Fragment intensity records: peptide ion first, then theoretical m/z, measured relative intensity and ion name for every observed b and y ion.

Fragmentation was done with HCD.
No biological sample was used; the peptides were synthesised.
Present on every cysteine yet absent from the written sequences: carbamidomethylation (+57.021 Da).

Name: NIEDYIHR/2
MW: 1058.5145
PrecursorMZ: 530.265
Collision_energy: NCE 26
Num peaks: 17
175.1190 68 y1
228.1343 241 b2
294.6663 6 y4²⁺
312.1779 85 y2
352.1797 8 y5²⁺
357.1768 52 b3
416.7010 55 y6²⁺
425.2619 66 y3
472.2038 35 b4
473.2431 107 y7²⁺
588.3253 149 y4
635.2672 21 b5
703.3522 269 y5
748.3512 8 b6
832.3948 999 y6
885.4101 19 b7
945.4789 14 y7

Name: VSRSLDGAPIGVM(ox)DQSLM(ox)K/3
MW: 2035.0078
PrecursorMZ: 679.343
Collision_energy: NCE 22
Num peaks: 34
147.1128 58 y1
294.1482 87 y2
393.7089 104 b8²⁺
407.2323 31 y3
442.2352 398 b9²⁺
492.2305 110 y8²⁺
494.2643 115 y4
498.7773 125 b10²⁺
520.7412 269 y9²⁺
527.2880 198 b11²⁺
543.3250 10 b5
576.8222 154 b12²⁺
622.3229 49 y5
625.8096 999 y11²⁺
650.3399 100 b13²⁺
658.3519 185 b6
661.3282 47 y12²⁺
689.8389 10 y13²⁺
707.8534 34 b14²⁺
715.3734 25 b7
737.3498 200 y6
771.8827 87 b15²⁺
786.4105 856 b8
815.3987 14 b16²⁺
871.9407 47 b17²⁺
884.3852 353 y7
945.4584 71 b18²⁺
983.4536 128 y8
996.5472 263 b10
1040.4751 463 y9
1053.5687 170 b11
1152.6372 65 b12
1153.5592 74 y10
1250.6119 71 y11

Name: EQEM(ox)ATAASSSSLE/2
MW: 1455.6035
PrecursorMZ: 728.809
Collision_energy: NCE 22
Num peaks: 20
148.0604 500 y1
258.1085 63 b2
261.1445 999 y2
348.1765 329 y3
387.1510 80 b3
435.2086 299 y4
522.2406 284 y5
534.1865 86 b4
609.2726 721 y6
680.3098 458 y7
706.2712 303 b6
751.3469 371 y8
777.3083 400 b7
848.3455 784 b8
852.3945 151 y9
935.3775 300 b9
1022.4095 152 b10
1109.4415 94 b11
1196.4736 213 b12
1309.5576 57 b13

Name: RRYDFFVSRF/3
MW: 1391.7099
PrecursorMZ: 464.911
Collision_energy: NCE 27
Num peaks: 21
157.1084 9 b2²⁺
166.0863 30 y1
238.6400 5 b3²⁺
254.6475 6 y4²⁺
296.1535 999 b4²⁺
313.2095 7 b2
322.1874 5 y2
328.1818 10 y5²⁺
369.6877 28 b5²⁺
409.2194 81 y3
443.2219 36 b6²⁺
459.2294 93 y7²⁺
492.7561 36 b7²⁺
508.2878 129 y4
536.2722 24 b8²⁺
591.2997 7 b4
618.8116 3 y9²⁺
655.3562 97 y5
802.4246 272 y6
917.4516 3 y7
1080.5149 3 y8

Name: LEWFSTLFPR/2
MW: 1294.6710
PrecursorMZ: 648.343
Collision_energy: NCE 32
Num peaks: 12
175.1190 150 y1
243.1339 378 b2
272.1717 260 y2
419.2401 232 y3
429.2133 146 b3
532.3242 127 y4
576.2817 58 b4
633.3719 289 y5
720.4039 999 y6
867.4723 681 y7
1053.5516 736 y8
1182.5942 86 y9

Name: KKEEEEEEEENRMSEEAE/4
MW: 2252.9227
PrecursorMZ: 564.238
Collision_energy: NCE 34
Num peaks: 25
129.1022 332 b2²⁺
148.0604 999 y1
219.0975 193 y2
257.1972 58 b2
258.1448 17 b4²⁺
386.2398 20 b3
387.1874 25 b6²⁺
451.7087 25 b7²⁺
515.2824 23 b4
516.2300 77 b8²⁺
520.5655 77 b12³⁺
580.7513 41 b9²⁺
593.2563 21 b14³⁺
636.2706 24 b15³⁺
644.3250 44 b5
645.2726 22 b10²⁺
773.3676 56 b6
780.3446 45 b12²⁺
845.8649 34 b13²⁺
889.3809 53 b14²⁺
902.4102 33 b7
953.9022 193 b15²⁺
1018.4235 107 b16²⁺
1031.4528 33 b8
1160.4954 8 b9

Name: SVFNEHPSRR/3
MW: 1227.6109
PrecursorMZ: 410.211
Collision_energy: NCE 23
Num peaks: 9
175.1190 19 y1
187.1077 69 b2
258.1561 5 y4²⁺
326.6855 102 y5²⁺
448.2191 90 b4
448.2283 90 y7²⁺
521.7625 999 y8²⁺
571.2967 21 y9²⁺
577.2617 9 b5

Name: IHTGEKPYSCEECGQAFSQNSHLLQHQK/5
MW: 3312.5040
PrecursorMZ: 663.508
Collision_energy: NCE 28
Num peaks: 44
147.1128 68 y1
251.1503 624 b2
275.1714 145 y2
352.1979 126 b3
382.2085 15 b7²⁺
412.2303 225 y3
434.8643 17 b11³⁺
440.5653 18 y11³⁺
452.2616 19 y7²⁺
463.7402 62 b8²⁺
477.8785 39 b12³⁺
489.5881 76 y12³⁺
495.7776 26 y8²⁺
507.2562 98 b9²⁺
513.2672 18 y13³⁺
538.2620 97 b5
540.2889 119 y4
552.7991 107 y9²⁺
587.2715 245 b10²⁺
616.8284 107 y10²⁺
628.3041 46 y16³⁺
651.7928 390 b11²⁺
653.3729 205 y5
660.3444 999 y11²⁺
666.3569 72 b6
716.3141 569 b12²⁺
733.8786 971 y12²⁺
766.4570 112 y6
769.3972 985 y13²⁺
796.3294 237 b13²⁺
824.8401 172 b14²⁺
861.9371 129 y15²⁺
888.8694 150 b15²⁺
903.5159 89 y7
924.3880 105 b16²⁺
926.4730 61 b8
941.9525 28 y16²⁺
990.5479 65 y8
1006.4738 25 y17²⁺
1104.5908 72 y9
1232.6494 21 y10
1302.5784 20 b11
1319.6815 32 y11
1431.6208 26 b12

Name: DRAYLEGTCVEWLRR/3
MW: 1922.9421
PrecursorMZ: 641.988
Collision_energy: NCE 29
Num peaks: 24
166.1137 39 y2²⁺
175.1190 999 y1
272.1353 158 b2
315.6954 644 y4²⁺
331.2201 83 y2
429.7509 93 y6²⁺
444.3041 97 y3
453.7194 68 b8²⁺
506.2358 73 b4
509.7662 95 y7²⁺
560.2900 84 y8²⁺
588.8008 898 y9²⁺
619.3198 231 b5
653.3221 304 y10²⁺
709.8641 411 y11²⁺
748.3624 435 b6
759.4260 110 y5
791.3958 433 y12²⁺
805.3839 123 b7
826.9143 841 y13²⁺
875.4225 620 b14²⁺
906.4316 174 b8
1066.4623 113 b9
1294.5732 151 b11